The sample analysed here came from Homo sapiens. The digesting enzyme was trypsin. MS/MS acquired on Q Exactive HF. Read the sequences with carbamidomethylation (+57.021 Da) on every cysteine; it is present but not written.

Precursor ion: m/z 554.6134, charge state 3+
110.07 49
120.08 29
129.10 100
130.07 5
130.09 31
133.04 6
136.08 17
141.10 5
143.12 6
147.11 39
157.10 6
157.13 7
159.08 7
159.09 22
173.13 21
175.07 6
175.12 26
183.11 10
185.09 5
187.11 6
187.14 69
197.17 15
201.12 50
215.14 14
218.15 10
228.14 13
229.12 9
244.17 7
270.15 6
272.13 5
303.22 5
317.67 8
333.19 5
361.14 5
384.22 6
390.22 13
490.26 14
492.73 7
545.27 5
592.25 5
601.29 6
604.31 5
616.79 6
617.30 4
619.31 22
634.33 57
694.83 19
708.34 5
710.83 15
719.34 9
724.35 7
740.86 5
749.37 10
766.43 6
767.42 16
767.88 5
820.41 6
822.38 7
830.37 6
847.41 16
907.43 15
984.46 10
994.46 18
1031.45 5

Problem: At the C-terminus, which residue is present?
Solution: Lysine, written K.

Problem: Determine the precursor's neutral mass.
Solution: 1660.818 Da; that is (m/z − 1.00728) times 3.

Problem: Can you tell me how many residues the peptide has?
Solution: Number of residues: 14.

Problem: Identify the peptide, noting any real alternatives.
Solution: KITSTFHQDVDGWK
Confidence: 99%

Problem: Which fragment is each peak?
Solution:
ion	m/z
imm(H)	110.07
imm(F)	120.08
y1-H2O	129.10
y1-NH3	130.09
y1	147.11
imm(W)	159.09
int(VDG)	272.13
y2	333.19
y3	390.22
y8++	492.73
y5	604.31
y10++	616.79
y12++	710.83
y6	719.34
b13-H2O++	749.37
y7-NH3	830.37
y7	847.41
y8	984.46

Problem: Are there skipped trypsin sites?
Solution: Cleavage did not occur after K1; the total is 1.